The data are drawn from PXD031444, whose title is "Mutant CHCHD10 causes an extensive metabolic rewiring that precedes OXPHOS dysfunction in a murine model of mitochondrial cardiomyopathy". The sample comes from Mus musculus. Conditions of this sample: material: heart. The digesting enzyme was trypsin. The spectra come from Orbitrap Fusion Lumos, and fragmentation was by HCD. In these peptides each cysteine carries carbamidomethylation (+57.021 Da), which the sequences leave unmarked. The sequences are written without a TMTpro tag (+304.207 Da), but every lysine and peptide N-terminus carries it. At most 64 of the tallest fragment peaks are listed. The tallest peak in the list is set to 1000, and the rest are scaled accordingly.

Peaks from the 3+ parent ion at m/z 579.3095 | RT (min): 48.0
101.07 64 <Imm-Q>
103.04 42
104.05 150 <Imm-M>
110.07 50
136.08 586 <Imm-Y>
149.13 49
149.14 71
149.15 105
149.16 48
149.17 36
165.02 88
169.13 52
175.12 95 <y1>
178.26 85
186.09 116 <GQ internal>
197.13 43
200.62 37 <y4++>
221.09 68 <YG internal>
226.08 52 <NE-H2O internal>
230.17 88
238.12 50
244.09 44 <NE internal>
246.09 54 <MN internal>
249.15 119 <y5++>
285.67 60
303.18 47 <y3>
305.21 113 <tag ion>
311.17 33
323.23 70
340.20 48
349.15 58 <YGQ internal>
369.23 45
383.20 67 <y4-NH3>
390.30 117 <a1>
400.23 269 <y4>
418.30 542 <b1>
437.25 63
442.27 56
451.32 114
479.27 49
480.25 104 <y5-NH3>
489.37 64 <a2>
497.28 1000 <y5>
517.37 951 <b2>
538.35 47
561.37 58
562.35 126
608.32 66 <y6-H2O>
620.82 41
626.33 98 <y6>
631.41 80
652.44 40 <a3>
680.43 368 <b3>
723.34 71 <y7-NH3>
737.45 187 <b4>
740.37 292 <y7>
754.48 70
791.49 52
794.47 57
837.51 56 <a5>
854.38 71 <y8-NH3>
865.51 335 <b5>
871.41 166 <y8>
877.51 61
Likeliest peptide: LVYGQMNEPPGAR (99%)
PTMs: only the fixed ones | Chemical formula: C70[13C]7H123N19[15N]2O22S | Calculated mass: 1734.9048 Da | Mass error: +1.1 ppm | Share of listed intensity explained: 77% | Protein's organism: Mus musculus | Measured neutral mass: 1734.907 Da | Termini: one end was not made by the enzyme | Stretches of unproven order: G11-A12